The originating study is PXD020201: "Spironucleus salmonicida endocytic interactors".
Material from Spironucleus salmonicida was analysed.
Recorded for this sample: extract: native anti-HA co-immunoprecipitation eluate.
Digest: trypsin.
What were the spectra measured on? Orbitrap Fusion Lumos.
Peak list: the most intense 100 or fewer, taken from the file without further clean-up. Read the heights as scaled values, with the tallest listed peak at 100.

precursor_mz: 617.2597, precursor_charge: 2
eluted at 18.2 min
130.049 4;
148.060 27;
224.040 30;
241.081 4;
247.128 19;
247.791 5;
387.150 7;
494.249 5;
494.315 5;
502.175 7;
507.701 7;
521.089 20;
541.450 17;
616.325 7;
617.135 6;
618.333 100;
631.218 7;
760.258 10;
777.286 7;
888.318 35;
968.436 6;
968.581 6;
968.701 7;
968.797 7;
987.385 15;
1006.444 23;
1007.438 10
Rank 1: AADDEEEQVVE (confidence 99%)
PTMs: none | Molecular formula: C49H76N12O25 | Calculated mass: 1232.5045 Da | Mass error: +0.3 ppm | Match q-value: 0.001 | Source protein: non-specific serine/threonine protein kinase (SS50377_16013, V6LI15) | Location: 302-312 | Order taken from the database: A1-E5
Identified fragments: [(130.05, "y1-H2O+"), (148.06, "y1+"), (247.13, "y2+"), (387.15, "internal-EEQ"), (502.18, "b5+"), (631.22, "b6+"), (760.26, "b7+"), (888.32, "b8+"), (987.39, "b9+")]